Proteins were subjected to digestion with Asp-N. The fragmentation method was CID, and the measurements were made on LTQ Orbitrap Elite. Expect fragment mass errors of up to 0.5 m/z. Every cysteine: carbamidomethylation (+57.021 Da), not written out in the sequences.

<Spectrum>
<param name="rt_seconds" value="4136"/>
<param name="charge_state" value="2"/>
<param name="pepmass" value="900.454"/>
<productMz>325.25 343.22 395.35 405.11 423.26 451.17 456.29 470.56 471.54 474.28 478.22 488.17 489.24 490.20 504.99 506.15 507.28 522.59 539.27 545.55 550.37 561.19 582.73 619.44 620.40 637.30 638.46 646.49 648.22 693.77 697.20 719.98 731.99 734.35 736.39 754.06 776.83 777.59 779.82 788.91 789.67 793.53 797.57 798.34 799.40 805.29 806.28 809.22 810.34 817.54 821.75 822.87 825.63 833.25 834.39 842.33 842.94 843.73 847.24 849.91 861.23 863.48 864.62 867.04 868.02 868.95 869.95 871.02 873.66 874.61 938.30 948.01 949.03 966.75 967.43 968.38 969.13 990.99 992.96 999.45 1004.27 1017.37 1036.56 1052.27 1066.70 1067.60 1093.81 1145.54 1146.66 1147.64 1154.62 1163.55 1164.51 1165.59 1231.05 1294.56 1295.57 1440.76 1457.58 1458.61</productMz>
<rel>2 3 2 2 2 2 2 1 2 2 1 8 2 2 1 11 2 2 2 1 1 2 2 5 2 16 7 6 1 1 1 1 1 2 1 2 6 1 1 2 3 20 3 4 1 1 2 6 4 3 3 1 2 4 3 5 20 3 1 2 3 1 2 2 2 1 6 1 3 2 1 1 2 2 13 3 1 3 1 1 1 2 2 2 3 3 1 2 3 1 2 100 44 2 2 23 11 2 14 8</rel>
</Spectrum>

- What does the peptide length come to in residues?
  The peptide has 16 residues.

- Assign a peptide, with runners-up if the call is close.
  - DVKYMPVSAYTGQNVK | confident

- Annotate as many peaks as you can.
  - y4 or b4-H2O, 488.17
- b4, 506.15
- b4 M+1, 507.28
- b5, 637.30
- b5 M+1, 638.46
- y14++, 793.53
- y7, 809.22
- y7 M+1, 810.34
- b7, 833.25
- y15++, 842.94
- y9, 967.43
- y9 M+1, 968.38
- y11, 1163.55
- y11 M+1, 1164.51
- y12, 1294.56
- y12 M+1, 1295.57
- y13, 1457.58
- y13 M+1, 1458.61

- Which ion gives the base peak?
  The peak at m/z 1163.55 comes from y11, that is, the last 11 residues (PVSAYTGQNVK), charge 1+.

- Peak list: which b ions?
  b4, b5 and b7.